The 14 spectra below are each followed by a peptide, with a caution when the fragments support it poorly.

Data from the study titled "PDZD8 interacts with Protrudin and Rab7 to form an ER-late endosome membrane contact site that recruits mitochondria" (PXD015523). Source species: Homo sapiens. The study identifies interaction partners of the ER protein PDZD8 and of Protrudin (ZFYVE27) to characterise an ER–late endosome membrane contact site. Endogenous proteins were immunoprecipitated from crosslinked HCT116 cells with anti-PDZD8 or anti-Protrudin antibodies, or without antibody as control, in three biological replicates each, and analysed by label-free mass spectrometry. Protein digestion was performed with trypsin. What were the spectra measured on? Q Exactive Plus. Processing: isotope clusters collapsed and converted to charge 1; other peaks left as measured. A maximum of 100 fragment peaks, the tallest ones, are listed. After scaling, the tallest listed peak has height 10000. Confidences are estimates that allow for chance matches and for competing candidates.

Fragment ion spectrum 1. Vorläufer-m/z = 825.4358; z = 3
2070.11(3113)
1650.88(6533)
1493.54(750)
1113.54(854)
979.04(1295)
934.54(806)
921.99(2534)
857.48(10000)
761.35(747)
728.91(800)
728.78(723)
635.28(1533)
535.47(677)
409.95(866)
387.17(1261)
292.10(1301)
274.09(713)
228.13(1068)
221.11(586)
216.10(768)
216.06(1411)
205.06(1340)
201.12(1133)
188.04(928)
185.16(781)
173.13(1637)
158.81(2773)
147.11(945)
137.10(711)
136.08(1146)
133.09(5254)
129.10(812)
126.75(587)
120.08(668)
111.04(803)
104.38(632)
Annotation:
| m/z | ion |
|---|---|
| 120.08 | imm(F) |
| 129.10 | y(1)-H2O+ |
| 147.11 | y(1)+ |
| 173.13 | internal-SL-CO |
| 201.12 | internal-SL |
| 205.06 | b(2)+ |
| 228.13 | internal-LN |
| 274.09 | b(3)-H2O+ |
| 292.10 | b(3)+ |
| 387.17 | b(4)-H2O+ |
| 761.35 | b(7)+ |
| 857.48 | y(16)++ |
| 921.99 | y(17)++ |
| 934.54 | y(8)+ |
| 2070.11 | y(19)+ |
Candidate: GM(ox)SLNLEPDNVGVVVFGNDKLIK (probable, 90%)
Precursor mass error: -1.2 ppm; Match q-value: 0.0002; Taxon: Homo sapiens

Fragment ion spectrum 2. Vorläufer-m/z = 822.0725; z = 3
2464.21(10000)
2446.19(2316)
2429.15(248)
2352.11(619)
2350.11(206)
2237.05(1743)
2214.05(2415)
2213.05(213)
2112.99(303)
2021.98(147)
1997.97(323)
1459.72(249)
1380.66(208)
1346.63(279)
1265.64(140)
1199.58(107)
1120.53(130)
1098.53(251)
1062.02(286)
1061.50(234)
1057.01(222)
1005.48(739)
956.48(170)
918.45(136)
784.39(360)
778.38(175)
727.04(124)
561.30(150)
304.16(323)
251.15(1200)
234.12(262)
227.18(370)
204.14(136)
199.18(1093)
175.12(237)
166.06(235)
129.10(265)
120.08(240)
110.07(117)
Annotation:
| m/z | ion |
|---|---|
| 110.07 | imm(H) |
| 120.08 | imm(F) |
| 129.10 | y(1)-H2O+ |
| 1005.48 | b(10)+ |
| 1199.58 | y(10)+ |
| 1265.64 | b(12)+ |
| 1346.63 | y(11)+ |
| 1459.72 | y(12)+ |
| 2464.21 | precursor+ |
Candidate: KGHIENPGDGLFAPLPTYSYC(cam)K (possible, 60%)

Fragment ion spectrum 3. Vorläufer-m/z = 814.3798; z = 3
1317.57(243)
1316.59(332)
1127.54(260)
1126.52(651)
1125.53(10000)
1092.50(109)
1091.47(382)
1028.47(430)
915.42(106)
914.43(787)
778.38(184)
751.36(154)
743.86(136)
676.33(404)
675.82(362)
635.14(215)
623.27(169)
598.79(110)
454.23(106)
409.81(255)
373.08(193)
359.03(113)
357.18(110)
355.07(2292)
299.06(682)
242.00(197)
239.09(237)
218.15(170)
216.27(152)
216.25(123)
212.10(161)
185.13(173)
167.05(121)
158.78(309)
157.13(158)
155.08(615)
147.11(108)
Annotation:
| m/z | ion |
|---|---|
| 147.11 | y(1)+ |
| 155.08 | internal-PG |
| 157.13 | a(2)+ |
| 185.13 | b(2)+ |
| 212.10 | internal-PGG |
| 218.15 | y(2)+ |
| 598.79 | y(14)++ |
| 675.82 | y(16)++ |
| 914.43 | y(10)+ |
| 1028.47 | y(12)+ |
| 1091.47 | b(12)+ |
| 1125.53 | y(13)+ |
| 1316.59 | b(15)+ |
Candidate: ALASGTEASSTDPGAPGGPGGAEGPMAK (probable, 90%)
Precursor mass error: -0.0 ppm; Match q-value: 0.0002; Taxon: Homo sapiens

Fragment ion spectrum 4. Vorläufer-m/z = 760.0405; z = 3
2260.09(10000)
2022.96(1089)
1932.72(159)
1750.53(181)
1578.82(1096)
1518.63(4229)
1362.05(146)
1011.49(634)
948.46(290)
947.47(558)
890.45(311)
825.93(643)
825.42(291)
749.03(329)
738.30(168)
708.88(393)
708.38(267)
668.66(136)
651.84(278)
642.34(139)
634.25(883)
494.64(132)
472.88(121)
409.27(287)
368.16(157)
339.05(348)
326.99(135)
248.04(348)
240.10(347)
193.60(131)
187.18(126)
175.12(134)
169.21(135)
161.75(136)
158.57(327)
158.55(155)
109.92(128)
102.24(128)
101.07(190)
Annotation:
| m/z | ion |
|---|---|
| 101.07 | a(1)+ |
| 175.12 | y(1)+ |
| 240.10 | b(2)-NH3+ |
| 368.16 | b(3)-NH3+ |
| 651.84 | y(11)++ |
| 708.38 | y(12)++ |
| 708.88 | y(12)++ iso1 |
| 825.42 | y(14)++ |
| 947.47 | y(16)++ |
| 1011.49 | y(17)++ |
| 1578.82 | y(13)+ |
Candidate: QQQDEAYLASLRADQEKER (probable, 90%)
Precursor mass error: +0.5 ppm; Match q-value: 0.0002; Taxon: Homo sapiens

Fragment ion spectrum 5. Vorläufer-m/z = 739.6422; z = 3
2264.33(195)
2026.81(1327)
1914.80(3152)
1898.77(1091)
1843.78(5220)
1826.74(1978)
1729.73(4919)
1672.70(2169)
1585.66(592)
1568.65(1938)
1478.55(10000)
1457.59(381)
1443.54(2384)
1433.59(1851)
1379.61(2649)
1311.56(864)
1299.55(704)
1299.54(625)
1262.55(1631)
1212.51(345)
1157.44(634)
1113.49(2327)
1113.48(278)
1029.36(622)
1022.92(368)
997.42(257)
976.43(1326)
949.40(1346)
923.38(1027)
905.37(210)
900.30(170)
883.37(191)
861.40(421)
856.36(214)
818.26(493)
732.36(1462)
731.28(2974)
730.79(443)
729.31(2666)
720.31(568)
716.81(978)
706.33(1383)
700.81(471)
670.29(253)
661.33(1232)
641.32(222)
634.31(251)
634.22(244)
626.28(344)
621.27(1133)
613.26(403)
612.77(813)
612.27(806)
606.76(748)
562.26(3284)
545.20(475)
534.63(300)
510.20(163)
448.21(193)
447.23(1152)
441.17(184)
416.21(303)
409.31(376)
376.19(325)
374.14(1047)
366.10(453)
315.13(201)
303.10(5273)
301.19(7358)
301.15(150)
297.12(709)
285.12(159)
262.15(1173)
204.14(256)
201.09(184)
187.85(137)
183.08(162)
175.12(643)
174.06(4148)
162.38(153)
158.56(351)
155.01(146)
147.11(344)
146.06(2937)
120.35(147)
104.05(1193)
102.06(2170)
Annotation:
| m/z | ion |
|---|---|
| 102.06 | imm(E) |
| 104.05 | imm(M) |
| 146.06 | a(1)+ |
| 147.11 | y(1)+ |
| 174.06 | b(1)+ |
| 183.08 | internal-EA-H2O |
| 201.09 | internal-EA |
| 204.14 | y(2)+ |
| 297.12 | internal-EAN-H2O |
| 301.19 | y(3)+ |
| 303.10 | b(2)+ |
| 315.13 | internal-EAN |
| 374.14 | b(3)+ |
| 416.21 | y(4)+ |
| 545.20 | b(5)+ |
| 606.76 | y(12)++ |
| 700.81 | y(14)++ |
| 720.31 | y(15)-H2O++ |
| 729.31 | y(15)++ |
| 856.36 | y(18)-H2O++ |
| 883.37 | y(8)+ |
| 949.40 | y(20)-NH3++ |
| 997.42 | y(9)+ |
| 1212.51 | y(12)+ |
| 1299.55 | y(13)+ |
| 1568.65 | y(16)-NH3+ |
| 1585.66 | y(16)+ |
| 1672.70 | y(17)+ |
| 1729.73 | y(18)+ |
| 1826.74 | y(19)-NH3+ |
| 1843.78 | y(19)+ |
| 1914.80 | y(20)+ |
| 2026.81 | y(21)-NH3+ |
Candidate: (ac)-MEANGSQGTSGSANDSQHDPGK (confident, 99%)
Precursor mass error: +0.5 ppm; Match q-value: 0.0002; Taxon: Homo sapiens

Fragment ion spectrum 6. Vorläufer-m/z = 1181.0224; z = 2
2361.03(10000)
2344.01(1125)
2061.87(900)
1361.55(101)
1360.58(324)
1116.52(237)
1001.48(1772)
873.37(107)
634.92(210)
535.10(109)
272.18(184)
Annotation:
| m/z | ion |
|---|---|
| 272.18 | a(2)+ |
| 873.37 | b(7)+ |
| 1001.48 | y(8)+ |
| 1116.52 | y(9)+ |
| 1360.58 | b(12)+ |
| 2061.87 | y(18)+ |
| 2361.03 | precursor+ |
Candidate: WISENQDSADVDPQEHSFTR (possible, 60%)

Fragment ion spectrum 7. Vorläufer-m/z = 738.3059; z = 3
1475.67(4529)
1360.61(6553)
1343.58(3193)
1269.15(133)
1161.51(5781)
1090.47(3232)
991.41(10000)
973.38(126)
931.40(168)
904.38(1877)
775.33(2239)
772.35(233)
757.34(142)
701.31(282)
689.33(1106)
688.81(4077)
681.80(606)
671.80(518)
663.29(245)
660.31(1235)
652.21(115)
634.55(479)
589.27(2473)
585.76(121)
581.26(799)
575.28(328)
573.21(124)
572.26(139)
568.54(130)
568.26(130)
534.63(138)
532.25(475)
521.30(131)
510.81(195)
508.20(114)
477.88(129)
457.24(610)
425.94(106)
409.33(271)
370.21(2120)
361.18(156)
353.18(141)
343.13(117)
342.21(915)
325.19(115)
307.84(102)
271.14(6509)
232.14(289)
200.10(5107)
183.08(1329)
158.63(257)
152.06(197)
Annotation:
| m/z | ion |
|---|---|
| 232.14 | y(2)+ |
| 573.21 | b(6)-CH4SO+ |
| 931.40 | y(19)++ |
Candidate: M(ox)GM(ox)GNNYSGGYGTPDGLGGYGR (possible, 60%)

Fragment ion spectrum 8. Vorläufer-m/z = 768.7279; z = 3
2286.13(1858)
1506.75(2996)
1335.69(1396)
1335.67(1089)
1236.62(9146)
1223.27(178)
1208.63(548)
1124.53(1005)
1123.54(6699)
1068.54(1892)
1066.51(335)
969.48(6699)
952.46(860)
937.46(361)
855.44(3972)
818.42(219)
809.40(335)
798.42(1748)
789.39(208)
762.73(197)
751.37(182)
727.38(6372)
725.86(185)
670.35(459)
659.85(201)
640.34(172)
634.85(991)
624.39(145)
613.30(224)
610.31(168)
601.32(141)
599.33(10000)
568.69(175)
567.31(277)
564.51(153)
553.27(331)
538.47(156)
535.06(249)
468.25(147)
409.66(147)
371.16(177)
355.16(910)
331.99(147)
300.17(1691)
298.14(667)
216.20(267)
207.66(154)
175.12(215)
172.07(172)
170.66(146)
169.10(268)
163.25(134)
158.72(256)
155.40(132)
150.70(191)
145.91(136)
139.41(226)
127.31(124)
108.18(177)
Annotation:
| m/z | ion |
|---|---|
| 169.10 | internal-PA |
| 172.07 | internal-NG |
| 175.12 | y(1)+ |
| 298.14 | internal-PAE |
| 300.17 | y(7)++ |
| 355.16 | internal-PAEG |
| 468.25 | internal-PAEGL |
| 553.27 | b(11)-H2O++ |
| 567.31 | internal-PAEGLV |
| 599.33 | y(7)+ |
| 610.31 | b(12)-NH3++ |
| 659.85 | b(13)-NH3++ |
| 670.35 | y(8)+ |
| 727.38 | y(9)+ |
| 751.37 | b(7)-H2O+ |
| 762.73 | precursor-H2O+++ |
| 789.39 | b(16)++ |
| 798.42 | y(10)+ |
| 809.40 | b(17)-NH3++ |
| 855.44 | y(11)+ |
| 937.46 | b(9)+ |
| 952.46 | y(12)-NH3+ |
| 969.48 | y(12)+ |
| 1066.51 | b(10)+ |
| 1068.54 | y(13)+ |
| 1123.54 | b(11)+ |
| 1208.63 | a(12)+ |
| 1236.62 | b(12)+ |
| 1335.69 | b(13)+ |
| 1506.75 | b(15)+ |
Candidate: ESRPAEVPAEGLVNGAGAPGGGGVR (probable, 90%)
Precursor mass error: +0.0 ppm; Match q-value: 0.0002; Taxon: Homo sapiens

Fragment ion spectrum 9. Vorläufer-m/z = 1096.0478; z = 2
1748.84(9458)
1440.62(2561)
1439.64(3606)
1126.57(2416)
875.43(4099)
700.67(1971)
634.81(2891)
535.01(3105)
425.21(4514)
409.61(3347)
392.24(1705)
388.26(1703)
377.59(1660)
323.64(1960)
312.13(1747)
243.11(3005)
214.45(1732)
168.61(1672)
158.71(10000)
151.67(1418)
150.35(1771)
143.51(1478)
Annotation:
| m/z | ion |
|---|---|
| 243.11 | b(2)+ |
| 312.13 | b(3)-H2O+ |
| 425.21 | b(4)-H2O+ |
| 875.43 | y(8)+ |
| 1439.64 | y(14)+ |
| 1748.84 | y(17)+ |
Candidate: NQSLPVIMGSFAAPVC(cam)TSSPK (possible, 60%)

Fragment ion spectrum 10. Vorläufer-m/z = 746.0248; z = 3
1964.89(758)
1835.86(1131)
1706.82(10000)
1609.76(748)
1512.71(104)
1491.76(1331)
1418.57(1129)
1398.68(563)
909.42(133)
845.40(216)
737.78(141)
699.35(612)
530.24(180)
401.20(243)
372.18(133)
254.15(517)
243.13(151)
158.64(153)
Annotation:
| m/z | ion |
|---|---|
| 243.13 | internal-LE |
| 254.15 | b(3)-H2O+ |
| 372.18 | internal-LEE |
| 401.20 | b(4)+ |
| 530.24 | b(5)+ |
| 699.35 | y(15)++ |
| 845.40 | y(18)-NH3++ |
| 909.42 | y(19)-H2O++ |
| 1512.71 | y(16)+ |
| 1609.76 | y(17)+ |
| 1706.82 | y(18)+ |
| 1835.86 | y(19)+ |
| 1964.89 | y(20)+ |
Candidate: ASLEEPPDGPSAGQATGPGEGRR (probable, 90%)
Precursor mass error: +0.4 ppm; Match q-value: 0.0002; Taxon: Homo sapiens

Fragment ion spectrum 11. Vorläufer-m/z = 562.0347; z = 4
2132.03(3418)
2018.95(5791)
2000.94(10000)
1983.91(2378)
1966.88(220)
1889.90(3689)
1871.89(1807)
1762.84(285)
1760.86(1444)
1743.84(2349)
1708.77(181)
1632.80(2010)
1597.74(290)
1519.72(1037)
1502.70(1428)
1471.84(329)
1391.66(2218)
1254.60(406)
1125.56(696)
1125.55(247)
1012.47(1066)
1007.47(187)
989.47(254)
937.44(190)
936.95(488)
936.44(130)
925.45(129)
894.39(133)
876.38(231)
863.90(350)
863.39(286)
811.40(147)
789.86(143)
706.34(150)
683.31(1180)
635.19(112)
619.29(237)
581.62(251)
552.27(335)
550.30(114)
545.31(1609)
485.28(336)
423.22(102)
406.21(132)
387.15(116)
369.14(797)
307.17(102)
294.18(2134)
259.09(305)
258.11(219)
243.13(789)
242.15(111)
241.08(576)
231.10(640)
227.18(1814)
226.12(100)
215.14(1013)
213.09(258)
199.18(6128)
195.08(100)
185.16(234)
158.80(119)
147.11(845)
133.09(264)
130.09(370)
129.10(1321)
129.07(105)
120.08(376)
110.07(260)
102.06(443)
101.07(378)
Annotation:
| m/z | ion |
|---|---|
| 101.07 | imm(Q) |
| 102.06 | imm(E) |
| 110.07 | imm(H) |
| 120.08 | imm(F) |
| 129.10 | y(1)-H2O+ |
| 130.09 | y(1)-NH3+ |
| 147.11 | y(1)+ |
| 199.18 | a(2)+ |
| 215.14 | internal-LE-CO |
| 227.18 | b(2)+ |
| 231.10 | internal-EE-CO |
| 241.08 | internal-EE-H2O |
| 242.15 | internal-QL |
| 243.13 | internal-LE |
| 258.11 | internal-EQ |
| 259.09 | internal-EE |
| 294.18 | y(2)+ |
| 369.14 | internal-EEQ-H2O |
| 387.15 | internal-EEQ |
| 406.21 | y(6)++ |
| 423.22 | y(3)+ |
| 552.27 | y(4)+ |
| 619.29 | y(10)-NH3++ |
| 683.31 | y(5)+ |
| 811.40 | y(6)+ |
| 925.45 | y(7)+ |
| 936.44 | y(15)-H2O++ |
| 1012.47 | y(8)+ |
| 1125.56 | y(9)+ |
| 1254.60 | y(10)+ |
| 1391.66 | y(11)+ |
| 1502.70 | y(12)-NH3+ |
| 1519.72 | y(12)+ |
| 1632.80 | y(13)+ |
| 1743.84 | y(14)-NH3+ |
| 1760.86 | y(14)+ |
| 1871.89 | y(15)-H2O+ |
| 1889.90 | y(15)+ |
| 2000.94 | y(16)-H2O+ |
| 2018.95 | y(16)+ |
| 2132.03 | y(17)+ |
Candidate: LLEEQLQHEISNKMEEFK (confident, 99%)
Precursor mass error: +0.0 ppm; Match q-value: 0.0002; Taxon: Homo sapiens

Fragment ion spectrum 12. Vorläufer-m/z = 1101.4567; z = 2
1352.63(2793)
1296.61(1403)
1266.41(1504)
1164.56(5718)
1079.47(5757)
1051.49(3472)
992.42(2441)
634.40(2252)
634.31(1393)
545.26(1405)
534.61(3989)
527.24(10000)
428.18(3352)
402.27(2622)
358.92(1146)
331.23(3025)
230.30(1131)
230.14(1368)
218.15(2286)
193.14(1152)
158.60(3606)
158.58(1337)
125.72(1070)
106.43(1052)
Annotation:
| m/z | ion |
|---|---|
| 218.15 | y(2)+ |
| 331.23 | y(3)+ |
| 402.27 | y(4)+ |
| 1051.49 | y(9)+ |
| 1164.56 | y(10)+ |
| 1352.63 | y(12)+ |
Candidate: LADC(cam)DC(cam)DGMLDEEEFALAK (probable, 90%)
Precursor mass error: +1.2 ppm; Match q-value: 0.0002; Taxon: Homo sapiens

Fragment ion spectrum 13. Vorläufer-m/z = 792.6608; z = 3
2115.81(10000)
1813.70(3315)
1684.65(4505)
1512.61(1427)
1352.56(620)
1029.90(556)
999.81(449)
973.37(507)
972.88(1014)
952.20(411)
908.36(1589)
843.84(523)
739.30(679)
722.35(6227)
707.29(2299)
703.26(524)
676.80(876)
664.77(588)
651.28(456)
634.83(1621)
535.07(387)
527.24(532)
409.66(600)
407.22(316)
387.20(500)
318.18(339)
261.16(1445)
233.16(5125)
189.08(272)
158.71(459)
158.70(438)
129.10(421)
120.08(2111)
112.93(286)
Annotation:
| m/z | ion |
|---|---|
| 120.08 | imm(F) |
| 233.16 | a(2)+ |
| 261.16 | b(2)+ |
| 318.18 | b(3)+ |
| 527.24 | y(8)++ |
| 676.80 | y(11)++ |
| 739.30 | y(6)+ |
| 972.88 | y(16)++ |
| 1029.90 | y(17)++ |
| 1512.61 | y(12)+ |
| 1684.65 | y(14)+ |
| 1813.70 | y(15)+ |
| 2115.81 | y(18)+ |
Candidate: LFGNMEGDC(cam)PSDWKTDSTC(cam)R (probable, 90%)
Precursor mass error: -0.5 ppm; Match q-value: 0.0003; Taxon: Homo sapiens

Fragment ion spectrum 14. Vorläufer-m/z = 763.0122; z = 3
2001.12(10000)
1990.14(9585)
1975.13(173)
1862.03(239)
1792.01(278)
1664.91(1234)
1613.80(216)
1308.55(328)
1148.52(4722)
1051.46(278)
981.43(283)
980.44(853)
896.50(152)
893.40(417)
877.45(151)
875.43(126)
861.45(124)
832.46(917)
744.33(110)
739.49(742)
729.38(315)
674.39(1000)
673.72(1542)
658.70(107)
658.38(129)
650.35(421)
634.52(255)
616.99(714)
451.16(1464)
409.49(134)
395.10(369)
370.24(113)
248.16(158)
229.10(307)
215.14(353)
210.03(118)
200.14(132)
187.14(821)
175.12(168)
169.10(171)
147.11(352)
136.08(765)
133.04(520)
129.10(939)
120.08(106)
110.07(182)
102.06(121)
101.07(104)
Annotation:
| m/z | ion |
|---|---|
| 101.07 | imm(Q) |
| 102.06 | imm(E) |
| 129.10 | y(1)-H2O+ |
| 133.04 | imm(C(cam)) |
| 136.08 | imm(Y) |
| 147.11 | y(1)+ |
| 187.14 | a(2)+ |
| 215.14 | b(2)+ |
| 248.16 | y(2)+ |
| 729.38 | b(7)+ |
| 893.40 | y(7)+ |
| 980.44 | y(8)+ |
| 1051.46 | y(9)+ |
| 1148.52 | y(10)+ |
| 1308.55 | y(11)+ |
Candidate: TIQGSIEYSC(cam)PASNEC(cam)EITK (probable, 90%)
Precursor mass error: +0.2 ppm; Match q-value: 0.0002; Taxon: Homo sapiens